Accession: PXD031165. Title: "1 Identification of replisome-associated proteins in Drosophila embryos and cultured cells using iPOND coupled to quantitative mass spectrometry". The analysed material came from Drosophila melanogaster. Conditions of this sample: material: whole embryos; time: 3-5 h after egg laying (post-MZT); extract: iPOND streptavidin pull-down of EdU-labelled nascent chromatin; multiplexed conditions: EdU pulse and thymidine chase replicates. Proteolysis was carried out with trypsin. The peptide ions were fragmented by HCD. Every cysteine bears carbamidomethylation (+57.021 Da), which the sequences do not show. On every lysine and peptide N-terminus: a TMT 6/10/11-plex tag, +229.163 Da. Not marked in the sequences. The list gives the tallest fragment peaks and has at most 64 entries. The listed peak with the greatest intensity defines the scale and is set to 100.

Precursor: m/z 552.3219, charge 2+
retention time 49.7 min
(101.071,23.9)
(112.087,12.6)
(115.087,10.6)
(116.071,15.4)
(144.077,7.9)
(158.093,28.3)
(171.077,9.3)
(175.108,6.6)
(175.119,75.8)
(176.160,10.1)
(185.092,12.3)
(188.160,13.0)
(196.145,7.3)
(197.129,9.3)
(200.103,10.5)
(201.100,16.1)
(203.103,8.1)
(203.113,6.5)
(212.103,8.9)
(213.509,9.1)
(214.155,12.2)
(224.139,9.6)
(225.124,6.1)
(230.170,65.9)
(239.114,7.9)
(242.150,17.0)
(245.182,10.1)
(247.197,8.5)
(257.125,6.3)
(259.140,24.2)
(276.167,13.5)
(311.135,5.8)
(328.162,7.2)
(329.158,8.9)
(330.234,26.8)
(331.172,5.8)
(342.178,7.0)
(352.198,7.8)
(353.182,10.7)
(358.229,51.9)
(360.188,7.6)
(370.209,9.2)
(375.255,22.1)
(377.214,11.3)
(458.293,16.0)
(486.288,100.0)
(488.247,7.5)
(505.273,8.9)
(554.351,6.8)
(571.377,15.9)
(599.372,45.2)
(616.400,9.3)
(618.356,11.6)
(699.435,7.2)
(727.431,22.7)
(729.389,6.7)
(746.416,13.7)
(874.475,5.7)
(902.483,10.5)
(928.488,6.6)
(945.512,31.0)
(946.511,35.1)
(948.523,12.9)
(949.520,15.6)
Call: QQLQTTR - 99%
Explained intensity: 63%
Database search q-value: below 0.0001
Protein's organism: Drosophila melanogaster
Observed mass: 1102.629 Da
Residues whose order the peaks leave open: none
Peak identities:
(101.071,23.9) "Q immonium"
(112.087,12.6) "R-NH3 immonium"
(115.087,10.6) "none"
(116.071,15.4) "none"
(144.077,7.9) "none"
(158.093,28.3) "y1-NH3"
(171.077,9.3) "none"
(175.108,6.6) "internal TT-CO"
(175.119,75.8) "y1"
(176.160,10.1) "none"
(185.092,12.3) "internal TT-H2O"
(188.160,13.0) "none"
(196.145,7.3) "none"
(197.129,9.3) "none"
(200.103,10.5) "none"
(201.100,16.1) "none"
(203.103,8.1) "internal TT"
(203.113,6.5) "none"
(212.103,8.9) "none"
(213.509,9.1) "none"
(214.155,12.2) "internal QL-CO"
(224.139,9.6) "none"
(225.124,6.1) "none"
(230.170,65.9) "cleaved tag"
(239.114,7.9) "none"
(242.150,17.0) "internal QL"
(245.182,10.1) "none"
(247.197,8.5) "none"
(257.125,6.3) "none"
(259.140,24.2) "y2-NH3"
(276.167,13.5) "y2"
(311.135,5.8) "none"
(328.162,7.2) "none"
(329.158,8.9) "none"
(330.234,26.8) "a1"
(331.172,5.8) "none"
(342.178,7.0) "none"
(352.198,7.8) "none"
(353.182,10.7) "none"
(358.229,51.9) "b1"
(360.188,7.6) "y3-NH3"
(370.209,9.2) "internal QLQ"
(375.255,22.1) "none"
(377.214,11.3) "y3"
(458.293,16.0) "a2"
(486.288,100.0) "b2"
(488.247,7.5) "y4-NH3"
(505.273,8.9) "y4"
(554.351,6.8) "none"
(571.377,15.9) "a3"
(599.372,45.2) "b3"
(616.400,9.3) "none"
(618.356,11.6) "y5"
(699.435,7.2) "a4"
(727.431,22.7) "b4"
(729.389,6.7) "y6-NH3"
(746.416,13.7) "y6"
(874.475,5.7) "none"
(902.483,10.5) "none"
(928.488,6.6) "none"
(945.512,31.0) "none"
(946.511,35.1) "none"
(948.523,12.9) "none"
(949.520,15.6) "none"